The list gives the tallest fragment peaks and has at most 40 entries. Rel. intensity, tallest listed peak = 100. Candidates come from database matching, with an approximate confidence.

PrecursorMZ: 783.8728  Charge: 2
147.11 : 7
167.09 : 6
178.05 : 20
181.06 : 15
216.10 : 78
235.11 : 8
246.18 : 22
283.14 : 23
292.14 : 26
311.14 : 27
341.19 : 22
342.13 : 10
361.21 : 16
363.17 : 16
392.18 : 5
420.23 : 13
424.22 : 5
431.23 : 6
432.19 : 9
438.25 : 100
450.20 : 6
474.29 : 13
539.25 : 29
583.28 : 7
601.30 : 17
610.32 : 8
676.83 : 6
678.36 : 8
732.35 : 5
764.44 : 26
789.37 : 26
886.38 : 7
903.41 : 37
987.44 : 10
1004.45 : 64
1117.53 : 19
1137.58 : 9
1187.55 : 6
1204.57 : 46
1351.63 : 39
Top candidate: SQFSLTNGMYPH(cam)K (prob. 0.90)
Chemical formula: C69H103N19O21S
Calculated monoisotopic mass: 1565.7297 Da
Precursor mass error: +0.9 ppm
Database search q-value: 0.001
Protein: Large ribosomal subunit protein eL6 (Rpl6, P47911)
Organism: Mus musculus
Observed mass: 1565.731 Da
Residues whose order the peaks leave open: S1-Q2
Annotation: 147.11 -> y1, 216.10 -> b2, 235.11 -> int. FS, 292.14 -> int. PH(cam), 341.19 -> y2, 363.17 -> b3, 420.23 -> y3-H2O, 432.19 -> b4-H2O, 438.25 -> y3, 450.20 -> b4, 601.30 -> y4, 732.35 -> y5, 789.37 -> y6, 886.38 -> y7-NH3, 903.41 -> y7, 987.44 -> y8-NH3, 1004.45 -> y8, 1117.53 -> y9, 1187.55 -> y10-NH3, 1204.57 -> y10, 1351.63 -> y11

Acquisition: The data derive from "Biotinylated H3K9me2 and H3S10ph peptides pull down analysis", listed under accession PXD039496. The sample was obtained from Mus musculus. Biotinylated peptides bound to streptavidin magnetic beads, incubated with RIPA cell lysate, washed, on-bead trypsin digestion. Experimental condition: strain: EGFP-SSC cell line; material: spermatogonial stem cell lysate; treatment: H3K9me2 peptide bait; time: 48 h differentiation co-culture; extract: biotin-streptavidin peptide pull-down, on-bead digest. The proteins were cleaved with trypsin. MS used: Orbitrap Fusion Lumos. Where isotope peaks gave a fragment's charge, it was converted to its singly charged m/z.